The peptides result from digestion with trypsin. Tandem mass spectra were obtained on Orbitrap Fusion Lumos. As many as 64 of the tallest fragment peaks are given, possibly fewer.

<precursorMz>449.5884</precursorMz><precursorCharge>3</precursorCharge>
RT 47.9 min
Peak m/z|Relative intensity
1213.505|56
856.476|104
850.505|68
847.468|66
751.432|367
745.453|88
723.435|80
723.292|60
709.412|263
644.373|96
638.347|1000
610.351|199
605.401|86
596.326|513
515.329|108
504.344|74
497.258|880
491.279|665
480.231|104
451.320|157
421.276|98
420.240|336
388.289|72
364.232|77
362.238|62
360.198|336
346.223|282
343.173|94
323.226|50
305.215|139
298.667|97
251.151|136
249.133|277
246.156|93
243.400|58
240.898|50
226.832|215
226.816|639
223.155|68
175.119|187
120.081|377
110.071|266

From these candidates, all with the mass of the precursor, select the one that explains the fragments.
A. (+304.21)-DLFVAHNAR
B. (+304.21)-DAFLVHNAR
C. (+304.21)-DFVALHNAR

Answer: B, (+304.21)-DAFLVHNAR.

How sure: 99%
Ion assignments:
y1 +R: 175.119
y2 +A: 246.156
y3 +N: 360.198
y4 +H: 497.258
y4(2+): 249.133
y5 +V: 596.326
y5(2+): 298.667
y6 +L: 709.412
y7 +F: 856.476
b1 +(+304.21)-D: 420.240
b2 +A: 491.279
b3 +F: 638.347
b4 +L: 751.432
b5 +V: 850.505
y3-17: 343.173
y4-17: 480.231
a3: 610.351
a4: 723.435
immonium H: 110.071
immonium F: 120.081
whole tag: 305.215